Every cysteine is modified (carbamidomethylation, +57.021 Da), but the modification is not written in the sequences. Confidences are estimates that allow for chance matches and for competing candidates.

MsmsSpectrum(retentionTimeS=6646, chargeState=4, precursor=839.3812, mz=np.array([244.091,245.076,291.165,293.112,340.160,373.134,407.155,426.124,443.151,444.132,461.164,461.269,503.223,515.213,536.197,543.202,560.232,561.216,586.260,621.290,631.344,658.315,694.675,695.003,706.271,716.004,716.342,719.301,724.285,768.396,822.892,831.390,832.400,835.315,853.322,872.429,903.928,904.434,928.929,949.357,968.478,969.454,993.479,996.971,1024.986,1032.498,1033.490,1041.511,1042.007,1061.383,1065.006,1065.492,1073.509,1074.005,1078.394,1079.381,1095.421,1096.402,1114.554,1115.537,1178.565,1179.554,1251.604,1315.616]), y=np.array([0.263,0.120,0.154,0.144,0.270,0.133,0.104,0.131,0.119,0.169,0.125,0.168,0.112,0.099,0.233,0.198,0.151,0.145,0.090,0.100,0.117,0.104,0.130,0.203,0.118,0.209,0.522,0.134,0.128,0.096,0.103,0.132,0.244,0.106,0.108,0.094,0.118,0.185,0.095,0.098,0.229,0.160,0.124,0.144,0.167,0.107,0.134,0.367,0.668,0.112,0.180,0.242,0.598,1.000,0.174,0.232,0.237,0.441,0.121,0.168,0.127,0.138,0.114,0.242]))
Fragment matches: {"y3 +GSK": 291.165, "y5 +GL": 461.269, "y8 +HSM[Oxidation]": 832.400, "y11 +FQA": 1178.565, "y12 +H": 1315.616, "y12++": 658.315, "y16++": 903.928, "y19++ +GGQ": 1024.986, "y20++ +P": 1073.509, "y20+++": 716.004, "y23++ +NEI": 1251.604, "b6": 561.216, "b7 +Y": 724.285, "b8 +E": 853.322, "b10 +NE": 1096.402, "y7-CH4SO": 631.344, "y8-CH4SO": 768.396, "y20-CH4SO++": 1041.511, "y20-NH3++": 1065.006, "b5-H2O": 444.132, "b6-H2O": 543.202, "b7-H2O": 706.271, "b8-H2O": 835.315, "b9-H2O": 949.357, "b10-H2O": 1078.394, "b10-NH3": 1079.381, "internal PGGQ": 340.160, "internal ENE": 373.134, "internal YEN": 407.155, "internal PGGQY": 503.223, "internal YENE": 536.197, "y20+++ isotope": 716.342, "y16++ isotope": 904.434, "y20-CH4SO++ isotope": 1042.007, "y20++ isotope": 1074.005}
Top candidate: SGN[Deamidated]SDVYENEIPGGQYTNLHFQAHSM[Oxidation]GLGSK (unlikely, 35%)
Neutral mass: 3353.496 Da

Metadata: The sample was prepared from Mus musculus. The sample was digested using trypsin. MS/MS on Q Exactive, fragmentation by HCD.